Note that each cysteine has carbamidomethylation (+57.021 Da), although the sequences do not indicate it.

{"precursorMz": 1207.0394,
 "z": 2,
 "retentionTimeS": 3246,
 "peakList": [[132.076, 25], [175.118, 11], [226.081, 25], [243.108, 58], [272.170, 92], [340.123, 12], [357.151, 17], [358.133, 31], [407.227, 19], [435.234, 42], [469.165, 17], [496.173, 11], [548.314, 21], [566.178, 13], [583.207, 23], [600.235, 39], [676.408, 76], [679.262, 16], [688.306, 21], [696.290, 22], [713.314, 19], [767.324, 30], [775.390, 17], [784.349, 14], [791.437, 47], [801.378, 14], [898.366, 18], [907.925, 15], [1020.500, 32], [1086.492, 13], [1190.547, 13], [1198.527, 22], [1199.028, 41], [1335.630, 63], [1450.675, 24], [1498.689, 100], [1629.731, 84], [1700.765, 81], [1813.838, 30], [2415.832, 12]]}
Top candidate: NQNNELAMYEWNDDKLYPR
Chance of being right: 0.90
Elemental formula: C105H153N29O35S
Calculated mass: 2412.0805 Da
Mass error: -6.7 ppm
Cleavages seen: 14 of 18
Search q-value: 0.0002
Source protein: Chitinase-3-like protein 1 (LOC116288313, A0A6P8H3L0)
Position in protein: 59-77
Order not fixed by the main ion series: N1-Q2, N4-E5, E10-W11, N12-D13
Labelled peaks: y11 at 1498.689, y2 at 272.170, y12 at 1629.731, y13 at 1700.765, y5 at 676.408, y10 at 1335.630, b2 at 243.108, y6 at 791.437, y3 at 435.234, prec-NH3++ isotope at 1199.028, b5 at 600.235, y8 at 1020.500, NNE internal at 358.133, b7-NH3 at 767.324, y14 at 1813.838, b2-NH3 at 226.081, b5-NH3 at 583.207, b6-NH3 at 696.290, prec-NH3++ at 1198.527, y4 at 548.314, b6 at 713.314, b8-NH3 at 898.366, b3 at 357.151, b7 at 784.349, b3-NH3 at 340.123, y1 at 175.118

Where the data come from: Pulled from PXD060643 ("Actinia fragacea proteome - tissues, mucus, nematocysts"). The sample was prepared from Actinia fragacea. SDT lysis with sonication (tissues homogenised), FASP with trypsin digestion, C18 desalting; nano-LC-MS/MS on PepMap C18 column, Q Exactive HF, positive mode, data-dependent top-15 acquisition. Proteolysis was carried out with trypsin. Source instrument: Q Exactive HF.